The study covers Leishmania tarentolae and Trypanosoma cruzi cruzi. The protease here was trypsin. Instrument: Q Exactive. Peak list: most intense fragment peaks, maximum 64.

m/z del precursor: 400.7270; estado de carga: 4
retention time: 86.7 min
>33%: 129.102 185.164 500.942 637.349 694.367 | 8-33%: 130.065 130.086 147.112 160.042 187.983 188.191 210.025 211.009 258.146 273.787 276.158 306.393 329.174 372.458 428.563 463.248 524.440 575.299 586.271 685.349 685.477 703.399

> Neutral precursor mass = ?
Neutral mass: 1598.879 Da; formula: (m/z − 1.00728) × 4.

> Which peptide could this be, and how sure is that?
1) VINWREVKEGIEK (0.99)

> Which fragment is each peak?
y1 (147.112), y2 (276.158), y5 (575.299), y6 (703.399), y10++ (637.349), y11++ (694.367), y11+++ (463.248), y12+++ (500.942), y1-H2O (129.102), y1-NH3 (130.086), y2-H2O (258.146), a2 (185.164), int. NWRE (586.271)

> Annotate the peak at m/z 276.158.
Identity of m/z 276.158: y2 - the last 2 residues (EK), charge 1+.

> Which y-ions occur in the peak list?
y1, y2, y5, y6, y10, y11 and y12.

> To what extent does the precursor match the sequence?
We calculate m/z 400.7268, so the error is +0.5 ppm.